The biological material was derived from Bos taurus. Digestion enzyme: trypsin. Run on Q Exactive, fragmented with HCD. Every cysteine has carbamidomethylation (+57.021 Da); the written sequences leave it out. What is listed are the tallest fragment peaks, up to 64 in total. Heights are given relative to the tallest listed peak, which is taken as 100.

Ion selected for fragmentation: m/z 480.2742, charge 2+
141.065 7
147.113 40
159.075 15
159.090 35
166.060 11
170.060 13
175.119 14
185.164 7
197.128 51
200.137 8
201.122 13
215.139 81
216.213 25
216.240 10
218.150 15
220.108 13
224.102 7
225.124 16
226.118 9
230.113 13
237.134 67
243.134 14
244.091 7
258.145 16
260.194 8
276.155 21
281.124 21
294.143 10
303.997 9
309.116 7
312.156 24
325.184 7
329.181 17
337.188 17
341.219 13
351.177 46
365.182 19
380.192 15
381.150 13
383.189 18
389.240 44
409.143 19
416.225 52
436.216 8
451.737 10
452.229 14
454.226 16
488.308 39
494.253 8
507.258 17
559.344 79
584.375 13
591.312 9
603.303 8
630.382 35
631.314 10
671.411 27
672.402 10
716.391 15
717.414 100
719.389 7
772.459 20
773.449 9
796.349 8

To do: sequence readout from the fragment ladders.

The precursor at m/z 480.2742 with charge 2+ has a neutral mass of 958.534 Da.

Stepping through the y ions from the C-terminus, beginning from water plus a proton (19.018):
y1 147.113: +128.095 = K
y2 276.155: +129.042 = E
y3 389.240: +113.085 = L/I
y4 488.308: +99.068 = V
y5 559.344: +71.036 = A
y6 630.382: +71.038 = A
y7 717.414: +87.032 = S
Last y ion to MH+: 242.13 = perhaps E + L/I, or K + N (order unknown)

Putting the steps together: (242.13 Da)SAAVLEK. This is not a full sequence. Any L could be I.

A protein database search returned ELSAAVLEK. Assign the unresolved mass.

242.13 = EL (calculated 242.127)
Its calculated mass is 958.534 Da, and the precursor gives 958.534.

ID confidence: 99%
Ion assignments: 141.065 internal-SA-H2O; 147.113 y1; 159.075 internal-SA; 201.122 internal-LS; 215.139 a2; 225.124 b2-H2O; 230.113 internal-SAA; 243.134 b2; 258.145 y2-H2O; 276.155 y2; 312.156 b3-H2O; 329.181 internal-SAAV; 383.189 b4-H2O; 389.240 y3; 454.226 b5-H2O; 488.308 y4; 559.344 y5; 630.382 y6; 717.414 y7